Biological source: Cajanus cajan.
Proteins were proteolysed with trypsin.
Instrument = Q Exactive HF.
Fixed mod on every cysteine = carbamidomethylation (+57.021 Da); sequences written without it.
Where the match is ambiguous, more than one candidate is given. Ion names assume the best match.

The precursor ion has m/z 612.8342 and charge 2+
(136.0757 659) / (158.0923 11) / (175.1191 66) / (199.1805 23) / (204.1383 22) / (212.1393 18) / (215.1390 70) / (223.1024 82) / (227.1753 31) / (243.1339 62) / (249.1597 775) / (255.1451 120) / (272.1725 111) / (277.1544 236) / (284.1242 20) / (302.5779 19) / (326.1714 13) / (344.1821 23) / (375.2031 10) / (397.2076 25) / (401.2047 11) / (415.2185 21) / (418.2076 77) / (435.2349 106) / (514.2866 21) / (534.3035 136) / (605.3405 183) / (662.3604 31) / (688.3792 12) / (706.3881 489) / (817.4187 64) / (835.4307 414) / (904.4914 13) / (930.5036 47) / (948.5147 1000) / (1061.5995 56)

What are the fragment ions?
y1 +R at 175.1191, y2 +P at 272.1725, y3 +Y at 435.2349, y4 +V at 534.3035, y5 +A at 605.3405, y6 +T at 706.3881, y7 +E at 835.4307, y8 +L at 948.5147, y9 +I at 1061.5995, b2 +YI at 277.1544, y1-NH3 at 158.0923, y2-NH3 at 255.1451, y3-NH3 at 418.2076, y6-H2O at 688.3792, y7-H2O at 817.4187, y8-H2O at 930.5036, a2 at 249.1597, int. IL-CO at 199.1805, int. LE-CO at 215.1390, int. IL at 227.1753, int. LE at 243.1339, int. LET-H2O at 326.1714, int. LET at 344.1821, int. ETAV at 401.2047, int. LETA at 415.2185, imm(Y) at 136.0757

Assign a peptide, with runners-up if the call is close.
YILETAVYPR - 0.99

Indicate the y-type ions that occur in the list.
y1, y2, y3, y4, y5, y6, y7, y8 and y9.